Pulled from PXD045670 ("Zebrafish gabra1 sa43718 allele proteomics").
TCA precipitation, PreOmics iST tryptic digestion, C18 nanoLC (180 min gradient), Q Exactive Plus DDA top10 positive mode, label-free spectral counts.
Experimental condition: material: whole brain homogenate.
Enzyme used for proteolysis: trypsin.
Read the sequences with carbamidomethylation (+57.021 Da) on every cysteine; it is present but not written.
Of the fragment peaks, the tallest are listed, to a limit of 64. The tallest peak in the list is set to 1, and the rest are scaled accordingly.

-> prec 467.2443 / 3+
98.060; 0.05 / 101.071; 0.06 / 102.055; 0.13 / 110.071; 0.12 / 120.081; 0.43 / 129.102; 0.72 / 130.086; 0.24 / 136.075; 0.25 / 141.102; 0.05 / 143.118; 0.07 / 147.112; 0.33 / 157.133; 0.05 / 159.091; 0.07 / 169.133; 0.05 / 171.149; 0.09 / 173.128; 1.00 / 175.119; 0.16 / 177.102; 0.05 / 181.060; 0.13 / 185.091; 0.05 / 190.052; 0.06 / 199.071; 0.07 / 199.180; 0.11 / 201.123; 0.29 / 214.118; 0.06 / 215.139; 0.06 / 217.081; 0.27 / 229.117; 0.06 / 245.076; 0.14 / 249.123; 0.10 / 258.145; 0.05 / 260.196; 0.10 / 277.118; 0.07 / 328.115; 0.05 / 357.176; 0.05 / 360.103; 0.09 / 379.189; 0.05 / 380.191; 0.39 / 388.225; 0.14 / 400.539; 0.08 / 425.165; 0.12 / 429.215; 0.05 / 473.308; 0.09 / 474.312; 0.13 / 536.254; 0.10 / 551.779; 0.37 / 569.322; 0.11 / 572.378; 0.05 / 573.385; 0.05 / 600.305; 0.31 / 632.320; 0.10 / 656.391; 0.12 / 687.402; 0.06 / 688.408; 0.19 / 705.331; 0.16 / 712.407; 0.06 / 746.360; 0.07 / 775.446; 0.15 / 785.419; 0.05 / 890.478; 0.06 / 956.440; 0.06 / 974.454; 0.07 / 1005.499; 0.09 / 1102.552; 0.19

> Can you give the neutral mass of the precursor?
(m/z − 1.00728) × 3 = 1398.711 Da.

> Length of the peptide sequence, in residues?
The peptide is 12 residues long.

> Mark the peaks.
y1 +K	147.112
y6	775.446
y6++	388.225
y7 +D	890.478
y8 +D	1005.499
y9 +P	1102.552
y9++	551.779
y10++ +P	600.305
y10+++	400.539
b2 +SL	201.123
y1-H2O	129.102
y1-NH3	130.086
y2-H2O	258.145
a2	173.128
int(PDD)	328.115
int(PPDD)	425.165
immonium E	102.055
immonium F	120.081

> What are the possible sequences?
1. SLPPDDFRPVEK (confident)